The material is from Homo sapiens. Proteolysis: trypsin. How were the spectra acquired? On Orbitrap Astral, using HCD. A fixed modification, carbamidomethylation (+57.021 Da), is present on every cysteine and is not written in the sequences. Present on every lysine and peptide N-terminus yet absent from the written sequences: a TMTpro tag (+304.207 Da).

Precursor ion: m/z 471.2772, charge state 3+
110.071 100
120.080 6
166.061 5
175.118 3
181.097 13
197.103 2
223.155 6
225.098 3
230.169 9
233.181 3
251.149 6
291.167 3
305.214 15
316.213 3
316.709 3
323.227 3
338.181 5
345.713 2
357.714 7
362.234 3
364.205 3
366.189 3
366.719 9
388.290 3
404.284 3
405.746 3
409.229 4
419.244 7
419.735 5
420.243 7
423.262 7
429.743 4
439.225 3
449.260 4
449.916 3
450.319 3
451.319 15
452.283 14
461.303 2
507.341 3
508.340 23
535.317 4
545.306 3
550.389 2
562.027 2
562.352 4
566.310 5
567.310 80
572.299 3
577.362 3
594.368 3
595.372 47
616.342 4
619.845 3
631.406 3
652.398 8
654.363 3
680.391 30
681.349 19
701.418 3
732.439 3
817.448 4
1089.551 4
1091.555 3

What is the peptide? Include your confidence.
FDLHSGK (confidence 99%)

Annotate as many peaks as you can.
imm H (110.071), imm F (120.080), internal-HS-CO (197.103), internal-LH-CO (223.155), internal-HS (225.098), internal-LH (251.149), whole tag (305.214), internal-LHS (338.181), y4-H2O^2 (357.714), y4^2 (366.719), b4^2 (409.229), y5^2 (423.262), y1 (451.319), b1 (452.283), y2 (508.340), b2 (567.310), y3-H2O (577.362), y3 (595.372), a3 (652.398), b3 (680.391), y4 (732.439), b4 (817.448)